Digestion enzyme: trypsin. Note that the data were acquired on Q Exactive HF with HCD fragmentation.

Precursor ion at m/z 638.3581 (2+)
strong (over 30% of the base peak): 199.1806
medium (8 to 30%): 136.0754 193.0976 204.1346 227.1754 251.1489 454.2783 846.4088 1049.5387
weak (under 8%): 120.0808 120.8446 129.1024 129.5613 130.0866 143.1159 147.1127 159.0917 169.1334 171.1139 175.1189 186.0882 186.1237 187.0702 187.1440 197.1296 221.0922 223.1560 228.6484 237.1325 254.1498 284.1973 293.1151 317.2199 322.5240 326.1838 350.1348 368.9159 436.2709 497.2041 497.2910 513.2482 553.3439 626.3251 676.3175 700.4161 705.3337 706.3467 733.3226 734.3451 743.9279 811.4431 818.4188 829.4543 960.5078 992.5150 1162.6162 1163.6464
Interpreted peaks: immonium F = 120.0808 | y1-18 = 129.1024 | y1-17 = 130.0866 | immonium Y = 136.0754 | y1 = 147.1127 | IG internal = 171.1139 | y2-18 = 186.1237 | GY-28 internal = 193.0976 | a2 = 199.1806 | y2 = 204.1346 | GY internal = 221.0922 | HL-28 internal = 223.1560 | b2 = 227.1754 | VH internal = 237.1325 | HL internal = 251.1489 | b3 = 284.1973 | YE internal = 293.1151 | y3 = 317.2199 | GYE internal = 350.1348 | y4 = 454.2783 | GYEF internal = 497.2041 | EFVH internal = 513.2482 | y5 = 553.3439 | y6 = 700.4161 | y7-18 = 811.4431 | y7 = 829.4543 | y8 = 992.5150 | y9 = 1049.5387 | y10 = 1162.6162
Potential peptides:
1) IIGYEFVHLGK - 99%
Mods: none; Molecular formula: C62H94N14O15; Share of listed intensity explained: 78%; Bonds covered: 10 of 10; Measured neutral mass: 1274.702 Da